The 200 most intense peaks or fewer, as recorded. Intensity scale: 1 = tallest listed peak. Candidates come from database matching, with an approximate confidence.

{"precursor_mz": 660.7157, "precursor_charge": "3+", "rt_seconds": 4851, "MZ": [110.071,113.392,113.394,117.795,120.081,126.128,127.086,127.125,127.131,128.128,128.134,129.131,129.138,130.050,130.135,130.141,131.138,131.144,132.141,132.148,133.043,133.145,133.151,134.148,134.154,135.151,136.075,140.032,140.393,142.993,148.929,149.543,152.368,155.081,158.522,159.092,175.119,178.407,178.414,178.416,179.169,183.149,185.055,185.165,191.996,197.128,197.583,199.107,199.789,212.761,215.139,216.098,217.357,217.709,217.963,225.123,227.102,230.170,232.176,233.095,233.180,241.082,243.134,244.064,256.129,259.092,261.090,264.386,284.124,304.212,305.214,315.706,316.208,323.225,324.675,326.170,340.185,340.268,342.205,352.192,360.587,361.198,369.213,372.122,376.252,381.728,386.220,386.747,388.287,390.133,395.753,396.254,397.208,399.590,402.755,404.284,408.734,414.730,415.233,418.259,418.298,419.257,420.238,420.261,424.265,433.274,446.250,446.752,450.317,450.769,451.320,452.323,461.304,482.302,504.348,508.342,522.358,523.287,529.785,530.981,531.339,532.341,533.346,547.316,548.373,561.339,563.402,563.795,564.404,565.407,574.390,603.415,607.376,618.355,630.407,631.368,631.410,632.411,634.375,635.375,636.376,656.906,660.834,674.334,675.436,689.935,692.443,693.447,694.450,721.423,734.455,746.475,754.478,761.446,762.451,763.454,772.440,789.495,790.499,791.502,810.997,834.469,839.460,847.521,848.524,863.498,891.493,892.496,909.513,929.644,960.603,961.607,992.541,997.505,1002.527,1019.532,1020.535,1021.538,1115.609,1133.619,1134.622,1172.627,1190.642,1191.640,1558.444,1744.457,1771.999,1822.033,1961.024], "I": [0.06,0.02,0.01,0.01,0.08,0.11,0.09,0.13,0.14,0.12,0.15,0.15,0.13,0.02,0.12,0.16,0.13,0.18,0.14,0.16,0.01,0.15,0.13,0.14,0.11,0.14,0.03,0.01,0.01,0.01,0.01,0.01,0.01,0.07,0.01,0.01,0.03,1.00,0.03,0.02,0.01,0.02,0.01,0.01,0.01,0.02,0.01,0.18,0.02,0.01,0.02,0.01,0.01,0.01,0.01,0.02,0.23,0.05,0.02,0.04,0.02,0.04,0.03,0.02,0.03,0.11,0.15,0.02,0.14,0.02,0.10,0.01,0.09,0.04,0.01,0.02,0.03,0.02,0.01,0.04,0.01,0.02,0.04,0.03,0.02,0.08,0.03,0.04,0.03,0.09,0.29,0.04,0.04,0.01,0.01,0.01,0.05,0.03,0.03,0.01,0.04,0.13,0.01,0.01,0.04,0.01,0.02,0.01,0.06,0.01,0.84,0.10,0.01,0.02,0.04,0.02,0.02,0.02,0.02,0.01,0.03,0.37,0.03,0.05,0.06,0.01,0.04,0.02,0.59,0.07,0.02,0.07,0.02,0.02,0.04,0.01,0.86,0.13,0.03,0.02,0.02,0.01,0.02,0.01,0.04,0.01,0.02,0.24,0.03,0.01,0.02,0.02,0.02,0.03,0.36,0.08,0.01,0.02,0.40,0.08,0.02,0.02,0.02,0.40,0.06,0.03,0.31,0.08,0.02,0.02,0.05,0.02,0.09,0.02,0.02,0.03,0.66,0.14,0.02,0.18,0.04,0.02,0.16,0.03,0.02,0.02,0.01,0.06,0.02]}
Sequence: [TMTpro]-NLVMEELGPELK[TMTpro] [confident, 99%]
PTMs: a TMTpro tag on the N-terminus and a TMTpro tag on K12 | Formula: C76[13C]14H152N16[15N]4O26S | Monoisotopic mass: 1979.1258 Da | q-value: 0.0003 | Protein's organism: Homo sapiens | Precursor neutral mass: 1979.125 Da | Cleavage: one end was not made by the enzyme
Annotation: 451.320 = y1; 564.404 = y2; 693.447 = y3; 790.499 = y4; 395.753 = y4^2+; 847.521 = y5; 424.265 = y5^2+; 960.603 = y6; 419.257 = b1; 532.341 = b2; 631.410 = b3; 762.451 = b4; 891.493 = b5; 1020.535 = b6; 1133.619 = b7; 1190.642 = b8; 675.436 = y3-H2O; 386.747 = y4-H2O^2+; 772.440 = y11-H2O^2+; 1002.527 = b6-H2O; 1115.609 = b7-H2O; 1172.627 = b8-H2O; 504.348 = a2; 603.415 = a3; 734.455 = a4; 863.498 = a5; 992.541 = a6; 127.086 = internal GP-CO; 155.081 = internal GP; 199.107 = internal PE-CO; 215.139 = internal EL-CO; 225.123 = internal EL-H2O; 227.102 = internal PE; 233.095 = internal ME-CO; 241.082 = internal EE-H2O; 243.134 = internal EL; 259.092 = internal EE; 261.090 = internal ME; 284.124 = internal GPE; 340.185 = internal PEL; 372.122 = internal MEE-H2O; 390.133 = internal MEE; 397.208 = internal ELGP; 305.214 = intact tag; 126.128 = reporter; 127.125 = reporter; 127.131 = reporter; 128.128 = reporter; 128.134 = reporter; 129.131 = reporter; 129.138 = reporter; 130.135 = reporter; 130.141 = reporter; 131.138 = reporter; 131.144 = reporter; 132.141 = reporter; 132.148 = reporter; 133.145 = reporter; 133.151 = reporter; 134.148 = reporter; 134.154 = reporter; 135.151 = reporter; 396.254 = y4^2+ isotope; 420.261 = b1 isotope; 452.323 = y1 isotope; 533.346 = b2 isotope; 565.407 = y2 isotope; 632.411 = b3 isotope; 694.450 = y3 isotope; 763.454 = b4 isotope; 791.502 = y4 isotope; 848.524 = y5 isotope; 892.496 = b5 isotope; 961.607 = y6 isotope; 1021.538 = b6 isotope; 1134.622 = b7 isotope; 1191.640 = b8 isotope

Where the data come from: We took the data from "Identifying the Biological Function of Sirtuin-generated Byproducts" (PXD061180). Source species: Homo sapiens. Experimental condition: strain: HCT116; material: cell lysate; extract: soluble fraction after 48-58 °C heat gradient; multiplexed treatments: water control, O-acetyl-ADP-ribose, ADP-ribose, nicotinamide, NAD, AMP (1 mM each). Cleavage enzyme: trypsin. Acquired on Orbitrap Fusion Lumos with HCD.